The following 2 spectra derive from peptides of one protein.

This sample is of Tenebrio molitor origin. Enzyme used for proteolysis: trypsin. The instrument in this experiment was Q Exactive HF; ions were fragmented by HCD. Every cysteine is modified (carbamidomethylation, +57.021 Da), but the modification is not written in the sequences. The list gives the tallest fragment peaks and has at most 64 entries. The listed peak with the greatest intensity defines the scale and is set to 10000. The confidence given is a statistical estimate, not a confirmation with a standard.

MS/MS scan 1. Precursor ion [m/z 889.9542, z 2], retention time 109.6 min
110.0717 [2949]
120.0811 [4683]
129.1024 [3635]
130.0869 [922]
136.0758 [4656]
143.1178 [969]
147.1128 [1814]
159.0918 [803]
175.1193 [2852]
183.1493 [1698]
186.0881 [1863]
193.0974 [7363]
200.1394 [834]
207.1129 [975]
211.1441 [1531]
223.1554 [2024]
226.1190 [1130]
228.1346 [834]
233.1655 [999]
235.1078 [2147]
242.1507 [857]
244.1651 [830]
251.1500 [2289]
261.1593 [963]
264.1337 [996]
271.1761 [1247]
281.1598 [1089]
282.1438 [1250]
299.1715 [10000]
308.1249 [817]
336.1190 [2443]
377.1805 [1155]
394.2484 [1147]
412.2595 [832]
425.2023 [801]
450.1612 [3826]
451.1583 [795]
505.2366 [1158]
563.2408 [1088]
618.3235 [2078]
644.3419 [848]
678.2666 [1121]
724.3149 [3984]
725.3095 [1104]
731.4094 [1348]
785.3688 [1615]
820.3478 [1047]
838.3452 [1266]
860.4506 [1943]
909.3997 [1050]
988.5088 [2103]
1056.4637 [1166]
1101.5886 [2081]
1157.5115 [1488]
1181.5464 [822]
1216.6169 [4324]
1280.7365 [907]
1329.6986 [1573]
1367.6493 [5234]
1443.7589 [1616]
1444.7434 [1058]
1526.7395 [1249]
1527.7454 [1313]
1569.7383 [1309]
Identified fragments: 147.11 y1; 425.20 y3; 724.31 y6; 909.40 y8; 1056.46 y9; 1157.51 y10; 1367.65 y12; 186.09 b2; 299.17 b3; 412.26 b4; 129.10 y1-H2O; 130.09 y1-NH3; 820.35 y7-H2O; 281.16 b3-H2O; 282.14 b3-NH3; 394.25 b4-H2O; 271.18 a3; 644.34 internal-PLTFAN; 120.08 immonium F; 136.08 immonium Y
Call: QGLLPLTFANPSDYDK, 99%

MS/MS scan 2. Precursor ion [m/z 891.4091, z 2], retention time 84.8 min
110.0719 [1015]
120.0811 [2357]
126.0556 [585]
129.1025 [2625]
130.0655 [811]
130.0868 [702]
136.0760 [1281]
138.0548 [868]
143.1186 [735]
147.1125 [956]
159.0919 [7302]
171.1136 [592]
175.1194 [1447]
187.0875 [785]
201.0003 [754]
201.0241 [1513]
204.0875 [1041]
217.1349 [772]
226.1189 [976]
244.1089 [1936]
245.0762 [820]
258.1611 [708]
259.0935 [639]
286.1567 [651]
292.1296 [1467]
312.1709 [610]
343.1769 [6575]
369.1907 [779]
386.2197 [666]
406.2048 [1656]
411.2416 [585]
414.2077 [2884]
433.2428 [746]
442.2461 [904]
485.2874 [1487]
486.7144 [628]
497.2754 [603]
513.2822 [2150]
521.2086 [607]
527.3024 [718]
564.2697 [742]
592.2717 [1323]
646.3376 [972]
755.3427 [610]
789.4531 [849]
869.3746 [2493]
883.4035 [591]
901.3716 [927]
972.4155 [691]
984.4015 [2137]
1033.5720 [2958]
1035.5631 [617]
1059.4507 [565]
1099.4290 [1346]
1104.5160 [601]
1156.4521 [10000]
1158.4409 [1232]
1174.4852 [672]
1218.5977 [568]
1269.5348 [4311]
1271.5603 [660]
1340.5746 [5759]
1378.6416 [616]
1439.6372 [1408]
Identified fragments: 175.12 y1; 406.20 y4; 592.27 y6; 869.37 y8; 984.40 y9; 1099.43 y10; 1156.45 y11; 1269.53 y12; 1340.57 y13; 1439.64 y14; 343.18 b3; 442.25 b4; 513.28 b5; 129.10 a2; 485.29 a5; 143.12 internal-VA-CO; 171.11 internal-VA; 244.11 internal-GW; 258.16 internal-WV-CO; 286.16 internal-WV; 136.08 immonium Y; 159.09 immonium W
Call: VGWVAIGDDNYGEGSSR, 99%

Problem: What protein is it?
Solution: Citrate hydro-lyase (GEV33_003536, A0A8J6HPP6).

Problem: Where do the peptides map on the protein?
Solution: VGWVAIGDDNYGEGSSR (622-638), QGLLPLTFANPSDYDK (669-684).

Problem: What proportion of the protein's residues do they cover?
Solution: 2% (33 of 1497 residues).